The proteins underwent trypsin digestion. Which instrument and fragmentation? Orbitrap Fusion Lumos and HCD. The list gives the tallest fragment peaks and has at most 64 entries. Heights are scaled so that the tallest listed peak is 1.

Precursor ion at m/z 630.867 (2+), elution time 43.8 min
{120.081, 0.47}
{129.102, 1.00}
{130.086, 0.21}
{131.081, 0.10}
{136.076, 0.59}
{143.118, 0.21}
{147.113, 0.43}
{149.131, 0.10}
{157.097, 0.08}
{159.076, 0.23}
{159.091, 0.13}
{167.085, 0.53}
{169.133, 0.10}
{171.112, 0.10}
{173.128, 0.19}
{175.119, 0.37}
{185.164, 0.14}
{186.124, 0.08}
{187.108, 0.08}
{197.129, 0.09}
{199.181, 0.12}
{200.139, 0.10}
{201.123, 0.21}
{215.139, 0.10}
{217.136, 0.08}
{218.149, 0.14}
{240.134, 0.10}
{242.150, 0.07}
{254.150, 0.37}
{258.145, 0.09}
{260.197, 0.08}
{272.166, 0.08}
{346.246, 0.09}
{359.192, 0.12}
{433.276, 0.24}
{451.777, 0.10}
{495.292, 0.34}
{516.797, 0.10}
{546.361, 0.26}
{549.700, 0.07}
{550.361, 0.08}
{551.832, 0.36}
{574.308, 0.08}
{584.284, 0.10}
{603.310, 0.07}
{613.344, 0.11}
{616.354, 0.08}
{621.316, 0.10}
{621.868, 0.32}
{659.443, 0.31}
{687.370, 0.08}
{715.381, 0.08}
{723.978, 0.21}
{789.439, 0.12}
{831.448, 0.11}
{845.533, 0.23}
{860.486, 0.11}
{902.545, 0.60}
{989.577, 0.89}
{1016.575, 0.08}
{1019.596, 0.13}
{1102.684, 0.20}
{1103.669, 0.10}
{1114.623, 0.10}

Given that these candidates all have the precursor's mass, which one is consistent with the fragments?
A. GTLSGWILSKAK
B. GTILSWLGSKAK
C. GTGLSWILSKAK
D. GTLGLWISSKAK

The peptide is GTLSGWILSKAK (A). A count of matched b and y ions gives 16 for A, 9 for B, 11 for C and 9 for D.

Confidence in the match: confident, 99%
Marked peaks: 129.102 [y1-H2O+] | 130.086 [y1-NH3+] | 131.081 [a2+] | 147.113 [y1+] | 159.076 [b2+] | 159.091 [imm. W] | 197.129 [int(TL-H2O)] | 200.139 [y2-H2O+] | 201.123 [y2-NH3+] | 215.139 [int(TL)] | 218.149 [y2+] | 240.134 [int(LSG-H2O)] | 254.150 [b3-H2O+] | 258.145 [int(LSG)] | 346.246 [y3+] | 359.192 [b4+] | 433.276 [y4+] | 451.777 [y8++] | 495.292 [y9++] | 546.361 [y5+] | 551.832 [y10++] | 584.284 [b6-H2O+] | 621.868 [p-H2O++] | 659.443 [y6+] | 715.381 [b7+] | 845.533 [y7+] | 902.545 [y8+] | 989.577 [y9+] | 1114.623 [b11+]